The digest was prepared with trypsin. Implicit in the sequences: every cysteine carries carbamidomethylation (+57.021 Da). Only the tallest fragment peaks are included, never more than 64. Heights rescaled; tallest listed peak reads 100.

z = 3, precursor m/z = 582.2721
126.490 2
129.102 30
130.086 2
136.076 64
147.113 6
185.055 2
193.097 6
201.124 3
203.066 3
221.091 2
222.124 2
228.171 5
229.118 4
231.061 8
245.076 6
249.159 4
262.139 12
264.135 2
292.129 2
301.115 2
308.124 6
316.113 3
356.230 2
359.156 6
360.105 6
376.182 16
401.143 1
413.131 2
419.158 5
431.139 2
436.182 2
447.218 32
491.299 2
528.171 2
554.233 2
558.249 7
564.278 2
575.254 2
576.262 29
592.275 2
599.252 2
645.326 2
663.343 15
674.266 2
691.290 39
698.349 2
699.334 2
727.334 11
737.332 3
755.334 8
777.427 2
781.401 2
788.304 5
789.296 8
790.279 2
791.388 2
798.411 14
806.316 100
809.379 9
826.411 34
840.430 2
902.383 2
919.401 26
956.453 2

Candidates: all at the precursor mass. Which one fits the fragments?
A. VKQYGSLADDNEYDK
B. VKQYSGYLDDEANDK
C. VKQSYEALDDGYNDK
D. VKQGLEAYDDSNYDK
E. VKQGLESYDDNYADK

Answer: B (VKQYSGYLDDEANDK).

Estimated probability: 0.99
Identified fragments: {"129.102": "y1-H2O", "130.086": "y1-NH3", "136.076": "Imm-Y", "147.113": "y1", "193.097": "int(GY-CO)", "201.124": "int(LD-CO)", "203.066": "int(DD-CO)", "221.091": "int(GY)", "228.171": "b2", "229.118": "int(LD)", "231.061": "int(DD)", "245.076": "int(DE)", "262.139": "y2", "264.135": "int(QY-CO)", "292.129": "int(QY)", "301.115": "int(AND)", "308.124": "int(YSG)", "316.113": "int(DEA)", "356.230": "b3", "359.156": "y3-NH3", "360.105": "int(DDE)", "376.182": "y3", "431.139": "int(DDEA)", "436.182": "int(QYSG)", "447.218": "y4", "558.249": "y5-H2O", "576.262": "y5", "663.343": "b6", "674.266": "y6-NH3", "691.290": "y6", "788.304": "y7-H2O", "789.296": "y7-NH3", "798.411": "a7", "806.316": "y7", "809.379": "b7-NH3", "826.411": "b7", "902.383": "y8-NH3", "919.401": "y8"}